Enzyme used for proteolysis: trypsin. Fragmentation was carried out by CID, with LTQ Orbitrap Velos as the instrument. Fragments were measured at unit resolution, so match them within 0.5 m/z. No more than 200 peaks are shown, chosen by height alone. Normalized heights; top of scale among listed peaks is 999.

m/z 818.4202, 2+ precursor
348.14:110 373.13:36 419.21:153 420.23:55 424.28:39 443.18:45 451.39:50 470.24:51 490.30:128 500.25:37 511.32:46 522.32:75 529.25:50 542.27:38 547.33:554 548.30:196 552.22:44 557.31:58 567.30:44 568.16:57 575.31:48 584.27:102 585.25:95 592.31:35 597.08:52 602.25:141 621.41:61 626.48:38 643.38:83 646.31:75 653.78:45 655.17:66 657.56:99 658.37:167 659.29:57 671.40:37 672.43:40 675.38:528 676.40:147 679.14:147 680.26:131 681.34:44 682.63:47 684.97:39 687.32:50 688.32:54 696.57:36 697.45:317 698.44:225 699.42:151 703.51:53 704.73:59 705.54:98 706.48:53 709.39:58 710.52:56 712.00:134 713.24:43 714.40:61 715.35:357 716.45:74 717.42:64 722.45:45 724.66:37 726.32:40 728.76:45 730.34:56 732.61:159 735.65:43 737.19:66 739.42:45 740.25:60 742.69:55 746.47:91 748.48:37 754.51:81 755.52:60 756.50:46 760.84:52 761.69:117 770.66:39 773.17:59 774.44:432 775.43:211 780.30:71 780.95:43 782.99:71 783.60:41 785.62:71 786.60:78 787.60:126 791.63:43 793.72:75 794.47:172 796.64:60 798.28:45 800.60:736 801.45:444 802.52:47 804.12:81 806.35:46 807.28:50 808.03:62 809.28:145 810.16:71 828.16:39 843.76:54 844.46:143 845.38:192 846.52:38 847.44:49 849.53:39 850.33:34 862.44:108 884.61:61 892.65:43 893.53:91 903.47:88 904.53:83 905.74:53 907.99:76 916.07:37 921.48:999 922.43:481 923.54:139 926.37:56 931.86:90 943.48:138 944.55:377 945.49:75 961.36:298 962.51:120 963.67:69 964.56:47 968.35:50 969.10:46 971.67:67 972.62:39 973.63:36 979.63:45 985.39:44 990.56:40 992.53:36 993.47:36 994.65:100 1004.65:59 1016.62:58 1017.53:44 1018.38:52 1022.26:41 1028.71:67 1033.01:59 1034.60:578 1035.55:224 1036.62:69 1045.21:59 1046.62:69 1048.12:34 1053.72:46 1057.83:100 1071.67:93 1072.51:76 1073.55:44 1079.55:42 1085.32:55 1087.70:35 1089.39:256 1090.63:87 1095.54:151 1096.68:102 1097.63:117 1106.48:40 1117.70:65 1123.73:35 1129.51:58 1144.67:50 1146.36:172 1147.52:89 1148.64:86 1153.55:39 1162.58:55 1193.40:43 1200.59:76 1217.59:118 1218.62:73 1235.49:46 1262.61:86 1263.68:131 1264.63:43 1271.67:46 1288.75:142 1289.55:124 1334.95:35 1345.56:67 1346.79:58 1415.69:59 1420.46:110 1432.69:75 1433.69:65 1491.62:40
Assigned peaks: 348.14: y4, 419.21: y5, 490.30: y6, 547.33: y7, 675.38: y8, 774.44: y9, 921.48: y10, 1034.60: y11, 1262.61: y13, 761.69: y16^2, 602.25: b6, 715.35: b7, 862.44: b8, 961.36: b9, 1217.59: b12, 1288.75: b13, 1432.69: b15, 529.25: y7-18, 903.47: y10-18, 584.27: b6-18, 697.45: b7-18, 844.46: b8-18, 845.38: b8-17, 943.48: b9-18, 1200.59: b12-17, 1271.67: b13-17, 1415.69: b15-17, 687.32: a7, 658.37: y14-18^2 or y8-17, 809.28: p-18^2, 420.23: y5+i, 548.30: y7+i, 676.40: y8+i, 716.45: b7+i, 775.43: y9+i, 846.52: b8-17+i, 922.43: y10+i, 962.51: b9+i, 1035.55: y11+i, 1218.62: b12+i, 1289.55: b13+i, 1433.69: b15+i
What it could be:
  NTSADLLFVQGAAGSGK	0.99
Modifications: none | Calculated mass: 1634.8264 Da | Mass error: -0.3 ppm | Matched intensity: 42% | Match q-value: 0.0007 | Measured neutral mass: 1634.826 Da